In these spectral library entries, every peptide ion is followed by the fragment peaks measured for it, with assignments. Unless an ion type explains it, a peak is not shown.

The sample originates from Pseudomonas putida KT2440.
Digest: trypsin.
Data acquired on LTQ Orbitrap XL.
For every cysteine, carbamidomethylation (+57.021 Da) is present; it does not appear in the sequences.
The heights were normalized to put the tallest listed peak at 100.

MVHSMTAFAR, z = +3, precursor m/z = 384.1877
```text
[104.053,57] "immonium M"
[110.071,41] "immonium H"
[120.081,82] "immonium F"
[175.119,57] "y1"
[225.097,4] "internal HS"
[237.134,9] "internal VH"
[246.155,52] "y2"
[368.175,14] "b3"
[393.224,100] "y3"
[451.715,9] "y8-H2O²⁺"
[455.205,9] "b4"
[464.261,65] "y4"
[565.304,26] "y5"
```
Assignment confidence: firm, 99%

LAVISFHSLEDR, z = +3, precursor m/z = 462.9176
```text
[110.072,22] "immonium H"
[120.081,12] "immonium F"
[143.118,13] "internal AV-CO"
[157.133,100] "a2"
[171.113,4] "internal AV"
[175.118,20] "y1"
[185.128,64] "b2"
[185.164,36] "internal VI-CO"
[213.161,7] "internal VI"
[284.196,3] "b3"
[290.146,14] "y2"
[378.684,35] "y6²⁺"
[452.217,19] "y7²⁺"
[495.735,46] "y8²⁺"
[552.275,40] "y9²⁺"
[601.809,19] "y10²⁺"
[619.303,57] "y5"
[637.325,8] "y11²⁺"
[756.362,42] "y6"
[903.439,7] "y7"
[990.464,53] "y8"
[1103.539,3] "y9"
```
Assignment confidence: firm, 99%

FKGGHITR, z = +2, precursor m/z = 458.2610
```text
[84.081,12] "immonium K-NH3"
[120.081,18] "immonium F"
[175.119,12] "y1"
[276.169,14] "b2"
[320.681,5] "b6²⁺"
[384.726,38] "y7²⁺"
[583.325,3] "y5"
[640.352,100] "b6"
```
Assignment confidence: firm, 99%

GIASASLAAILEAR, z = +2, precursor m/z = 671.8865
```text
[143.117,74] "a2"
[159.076,8] "internal AS"
[171.112,69] "b2"
[175.118,4] "y1"
[242.149,25] "b3"
[246.156,26] "y2"
[311.170,18] "b4-H2O"
[375.196,12] "y3"
[382.207,3] "b5-H2O"
[488.283,23] "y4"
[601.365,27] "y5"
[743.439,100] "y7"
[856.518,36] "y8"
[943.557,86] "y9"
[1014.596,35] "y10"
[1101.622,39] "y11"
[1172.658,26] "y12"
```
Assignment confidence: firm, 99%